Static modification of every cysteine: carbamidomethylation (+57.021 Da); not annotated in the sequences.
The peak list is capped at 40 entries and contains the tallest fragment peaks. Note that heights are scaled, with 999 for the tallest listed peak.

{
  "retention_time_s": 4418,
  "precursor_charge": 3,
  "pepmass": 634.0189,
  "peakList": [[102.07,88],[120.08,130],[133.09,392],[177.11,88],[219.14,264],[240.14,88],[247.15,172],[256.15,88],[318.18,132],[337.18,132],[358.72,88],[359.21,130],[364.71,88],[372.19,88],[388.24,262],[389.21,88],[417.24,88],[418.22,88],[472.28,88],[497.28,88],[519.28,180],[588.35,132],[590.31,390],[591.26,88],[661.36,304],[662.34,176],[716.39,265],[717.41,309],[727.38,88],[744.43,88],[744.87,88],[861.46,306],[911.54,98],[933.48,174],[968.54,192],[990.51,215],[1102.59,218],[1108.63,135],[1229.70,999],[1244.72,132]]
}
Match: VFAAGPLAALGASLAAMAAAR
Confidence in the match: 0.90
Elemental formula: C85H142N24O23S
Precursor mass error: -2.7 ppm
Intensity explained: 26%
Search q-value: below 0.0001
Observed mass: 1899.035 Da
Fragment annotation: 120.08 F immonium, 318.18 b3, 389.21 b4, 519.28 y5, 590.31 y6, 861.46 y9, 911.54 b10, 968.54 b11, 1102.59 y12, 1108.63 b13-H2O

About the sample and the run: Proteins were digested with trypsin.